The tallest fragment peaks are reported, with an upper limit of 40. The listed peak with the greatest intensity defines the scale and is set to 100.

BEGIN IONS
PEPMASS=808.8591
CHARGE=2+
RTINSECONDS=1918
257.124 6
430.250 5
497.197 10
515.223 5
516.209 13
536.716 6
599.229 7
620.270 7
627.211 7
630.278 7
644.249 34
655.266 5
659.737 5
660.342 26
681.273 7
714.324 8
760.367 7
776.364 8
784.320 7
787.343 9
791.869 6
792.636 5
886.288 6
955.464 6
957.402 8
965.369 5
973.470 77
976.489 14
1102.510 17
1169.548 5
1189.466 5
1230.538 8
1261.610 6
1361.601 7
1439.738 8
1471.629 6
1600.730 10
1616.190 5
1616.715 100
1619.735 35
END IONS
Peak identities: y5 = 660.342 | y8 = 973.470 | y9 = 1102.510 | b3 = 257.124 | b6 = 644.249 | y8-H2O = 955.464 | y12-NH3 = 1471.629 | b5-H2O = 497.197 | b6-NH3 = 627.211 | precursor = 1616.715
Top candidate: GAQEEEPTDPQLM(+15.99)R
Certainty: 90%
Modified residues: oxidation on M13
Calculated monoisotopic mass: 1615.7148 Da
Precursor error: -6.9 ppm
Intensity explained: 55%
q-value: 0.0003
Neutral mass: 1615.704 Da

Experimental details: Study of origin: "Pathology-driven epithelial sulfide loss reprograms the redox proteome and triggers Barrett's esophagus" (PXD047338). The analysed material came from Homo sapiens. Sample details: material: esophageal biopsy. Digestion was done with trypsin. The instrument used was timsTOF Pro 2.